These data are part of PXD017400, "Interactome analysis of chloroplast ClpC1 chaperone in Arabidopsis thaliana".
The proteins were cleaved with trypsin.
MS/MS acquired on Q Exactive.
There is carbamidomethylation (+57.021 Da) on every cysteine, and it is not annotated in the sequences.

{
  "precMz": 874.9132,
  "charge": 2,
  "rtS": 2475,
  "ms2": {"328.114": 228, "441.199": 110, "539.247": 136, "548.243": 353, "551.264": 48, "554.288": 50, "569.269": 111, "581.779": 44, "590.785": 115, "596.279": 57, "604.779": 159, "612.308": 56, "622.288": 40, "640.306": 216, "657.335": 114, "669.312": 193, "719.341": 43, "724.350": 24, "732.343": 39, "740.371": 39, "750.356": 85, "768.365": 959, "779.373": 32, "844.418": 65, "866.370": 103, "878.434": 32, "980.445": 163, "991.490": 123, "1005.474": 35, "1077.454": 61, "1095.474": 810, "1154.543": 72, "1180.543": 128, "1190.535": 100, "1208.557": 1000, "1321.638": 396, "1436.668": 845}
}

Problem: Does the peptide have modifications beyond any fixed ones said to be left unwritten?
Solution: No, nothing to report.

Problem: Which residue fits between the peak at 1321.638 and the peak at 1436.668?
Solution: Gap of 115.030 observed, consistent with residue mass 115.027 for aspartate (D).

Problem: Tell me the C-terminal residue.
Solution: F (phenylalanine).

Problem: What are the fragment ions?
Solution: b(5) = 569.269, b(6) = 640.306, b(7) = 768.365, b(9) = 980.445, b(10) = 1095.474, b(10)++ = 548.243, b(11) = 1208.557, b(11)++ = 604.779, b(12) = 1321.638, b(13) = 1436.668, b(7)-H2O = 750.356, b(10)-H2O = 1077.454, b(11)-H2O = 1190.535, a(6) = 612.308, a(7) = 740.371, internal PDD = 328.114, internal PDDL = 441.199, internal PDDLID = 669.312

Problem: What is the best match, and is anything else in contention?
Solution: TQTTHAQPDDLIDFF [99%]

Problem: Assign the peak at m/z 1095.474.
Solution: m/z 1095.474 represents b(10), namely the first 10 residues (TQTTHAQPDD), charge 1+.